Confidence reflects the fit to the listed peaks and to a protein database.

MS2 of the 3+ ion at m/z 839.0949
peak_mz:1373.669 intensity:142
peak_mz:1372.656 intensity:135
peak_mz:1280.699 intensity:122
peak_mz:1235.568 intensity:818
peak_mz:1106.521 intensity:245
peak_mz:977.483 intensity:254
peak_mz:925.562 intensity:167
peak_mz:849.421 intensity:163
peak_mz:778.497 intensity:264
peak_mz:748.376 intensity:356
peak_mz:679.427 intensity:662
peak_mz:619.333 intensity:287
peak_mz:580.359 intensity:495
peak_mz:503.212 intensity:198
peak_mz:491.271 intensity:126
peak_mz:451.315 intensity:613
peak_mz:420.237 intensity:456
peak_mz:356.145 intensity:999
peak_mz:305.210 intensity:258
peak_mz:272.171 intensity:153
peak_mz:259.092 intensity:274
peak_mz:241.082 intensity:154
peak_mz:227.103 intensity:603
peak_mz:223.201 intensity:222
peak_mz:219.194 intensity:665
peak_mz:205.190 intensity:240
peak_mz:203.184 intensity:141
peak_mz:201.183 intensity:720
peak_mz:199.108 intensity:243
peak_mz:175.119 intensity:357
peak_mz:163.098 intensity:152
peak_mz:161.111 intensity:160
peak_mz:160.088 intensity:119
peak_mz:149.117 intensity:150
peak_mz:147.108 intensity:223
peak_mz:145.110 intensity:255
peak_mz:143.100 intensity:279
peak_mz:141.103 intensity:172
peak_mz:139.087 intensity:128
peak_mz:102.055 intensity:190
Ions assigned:
- y1, 451.315
- y2, 580.359
- y3, 679.427
- y4, 778.497
- y5, 925.562
- y8, 1280.699
- b1, 420.237
- b2, 491.271
- b3, 619.333
- b4, 748.376
- b5, 849.421
- b6, 977.483
- b7, 1106.521
- b8, 1235.568
- int. EP-CO, 199.108
- int. EP, 227.103
- int. EE-H2O, 241.082
- int. EE, 259.092
- int. EEP, 356.145
- int. PEEF, 503.212
- imm(E), 102.055
- tag ion, 305.210
ID: (itraq8)-DAQETQEEPEEFVVEK(itraq8) - 0.99
Modifications: an iTRAQ 8-plex tag on the N-terminus and an iTRAQ 8-plex tag on K16
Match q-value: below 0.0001
Observed mass: 2514.263 Da

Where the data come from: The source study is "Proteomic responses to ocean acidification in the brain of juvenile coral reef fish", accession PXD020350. Organism(s): Acanthochromis polyacanthus. Experimental condition: material: whole brain; time: juvenile, 5 weeks old; extract: protein, tryptic peptides, SCX fractionated; mixed channels: control and elevated CO2 (short-term, long-term, inter-generational) for sensitive and tolerant parental phenotypes. The proteins underwent trypsin digestion. Which instrument? Q Exactive HF.